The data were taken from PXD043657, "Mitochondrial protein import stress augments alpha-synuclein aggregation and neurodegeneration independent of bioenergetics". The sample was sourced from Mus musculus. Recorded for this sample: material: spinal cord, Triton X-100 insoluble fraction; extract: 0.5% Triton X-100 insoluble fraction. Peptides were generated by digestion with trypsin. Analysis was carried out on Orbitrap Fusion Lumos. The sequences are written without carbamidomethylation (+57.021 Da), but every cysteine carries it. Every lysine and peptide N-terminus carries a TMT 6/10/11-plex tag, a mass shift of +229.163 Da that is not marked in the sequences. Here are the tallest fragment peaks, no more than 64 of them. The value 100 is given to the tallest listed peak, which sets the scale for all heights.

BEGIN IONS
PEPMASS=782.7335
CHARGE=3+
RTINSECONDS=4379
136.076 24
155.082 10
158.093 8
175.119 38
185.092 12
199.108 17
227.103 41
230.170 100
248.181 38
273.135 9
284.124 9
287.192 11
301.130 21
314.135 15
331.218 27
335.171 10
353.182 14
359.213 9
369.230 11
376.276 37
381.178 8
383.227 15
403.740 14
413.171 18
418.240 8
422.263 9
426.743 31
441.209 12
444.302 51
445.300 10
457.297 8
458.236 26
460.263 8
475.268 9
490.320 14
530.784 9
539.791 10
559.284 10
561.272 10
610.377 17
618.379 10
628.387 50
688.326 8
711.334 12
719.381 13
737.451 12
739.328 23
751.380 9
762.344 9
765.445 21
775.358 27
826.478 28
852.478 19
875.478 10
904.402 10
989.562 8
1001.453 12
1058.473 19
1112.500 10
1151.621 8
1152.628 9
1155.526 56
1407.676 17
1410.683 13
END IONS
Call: TLPSHSPELPGPESETPGER, probability 0.99
Molecular formula: C98[13C]4H161N26[15N]O36; Theoretical neutral mass: 2345.1702 Da; Intensity explained: 61%; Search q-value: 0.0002; Taxon: Mus musculus; Residues the ladder does not order: P3-S4, P17-E19
Ions assigned:
155.082  internal-PG
158.093  y1-NH3+
175.119  y1+
185.092  internal-PS
199.108  internal-TP
227.103  internal-PE
230.170  cleaved tag
284.124  internal-GPE
314.135  internal-SPE
331.218  b1+
381.178  internal-PGPE
383.227  b5++
426.743  b6++
441.209  y4-NH3+
444.302  b2+
458.236  y4+
475.268  b7++
530.784  b8-H2O++
539.791  b8++
559.284  y5+
610.377  b4-H2O+
628.387  b4+
688.326  y6+
737.451  a5+
765.445  b5+
775.358  y7+
852.478  b6+
904.402  y8+
1001.453  y9+
1058.473  y10+
1155.526  y11+